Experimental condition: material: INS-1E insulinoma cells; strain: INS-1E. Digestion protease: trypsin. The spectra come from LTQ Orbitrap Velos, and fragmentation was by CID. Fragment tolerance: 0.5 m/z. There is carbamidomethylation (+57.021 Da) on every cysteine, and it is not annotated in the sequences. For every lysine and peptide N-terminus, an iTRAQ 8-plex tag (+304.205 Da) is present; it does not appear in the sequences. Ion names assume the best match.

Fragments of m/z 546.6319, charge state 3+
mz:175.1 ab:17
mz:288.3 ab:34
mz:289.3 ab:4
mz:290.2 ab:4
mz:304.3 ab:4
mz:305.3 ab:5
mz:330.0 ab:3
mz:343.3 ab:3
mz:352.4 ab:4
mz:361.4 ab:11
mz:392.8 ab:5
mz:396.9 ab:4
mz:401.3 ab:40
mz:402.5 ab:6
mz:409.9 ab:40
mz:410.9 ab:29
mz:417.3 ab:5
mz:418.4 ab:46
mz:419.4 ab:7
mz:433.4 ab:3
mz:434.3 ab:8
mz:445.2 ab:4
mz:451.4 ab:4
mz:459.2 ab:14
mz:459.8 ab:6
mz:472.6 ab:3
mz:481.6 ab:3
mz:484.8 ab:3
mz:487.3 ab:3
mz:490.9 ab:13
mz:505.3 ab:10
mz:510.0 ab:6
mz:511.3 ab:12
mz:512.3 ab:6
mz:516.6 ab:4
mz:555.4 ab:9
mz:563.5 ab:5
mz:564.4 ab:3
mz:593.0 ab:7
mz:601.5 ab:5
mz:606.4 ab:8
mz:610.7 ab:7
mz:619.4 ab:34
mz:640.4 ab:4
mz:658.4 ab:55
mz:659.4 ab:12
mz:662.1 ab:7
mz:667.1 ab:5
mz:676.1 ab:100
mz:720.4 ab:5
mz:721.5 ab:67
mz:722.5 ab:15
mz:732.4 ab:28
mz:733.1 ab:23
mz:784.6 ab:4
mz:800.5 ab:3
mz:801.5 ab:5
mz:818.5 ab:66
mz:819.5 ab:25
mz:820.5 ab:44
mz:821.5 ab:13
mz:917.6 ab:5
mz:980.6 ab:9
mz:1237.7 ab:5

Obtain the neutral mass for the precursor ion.
1636.874 Da. Working: subtract the proton mass 1.00728 from the m/z, then multiply by 3.

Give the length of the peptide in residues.
It contains 11 residues.

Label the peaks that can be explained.
175.1 y1
288.3 y2
361.4 b4++
401.3 y3
409.9 y6++
418.4 b1
419.4 b1 13C
459.2 y7++
487.3 b2-H2O
490.9 b6++
505.3 b2
511.3 y4-H2O
555.4 b7++
606.4 b3
619.4 b8++
640.4 y5-H2O
658.4 y5
659.4 y5 13C
676.1 b9++
721.5 b4
722.5 b4 13C
732.4 b10++
818.5 y6
819.5 y6 13C
820.5 b5
821.5 b5 13C
917.6 y7
980.6 b6
1237.7 b8

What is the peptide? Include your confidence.
LSTDVCEQILR [0.99]

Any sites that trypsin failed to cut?
No missed cleavages.

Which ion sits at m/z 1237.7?
Peak m/z 1237.7 -> b8: the first 8 residues (LSTDVCEQ), charge 1+.

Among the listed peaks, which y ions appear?
y1, y2, y3, y5, y6 and y7.

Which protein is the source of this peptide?
Capping protein regulator and myosin 1 linker 1 (Carmil1, A0A8I6A2B1, Rattus norvegicus), residues 230 to 240.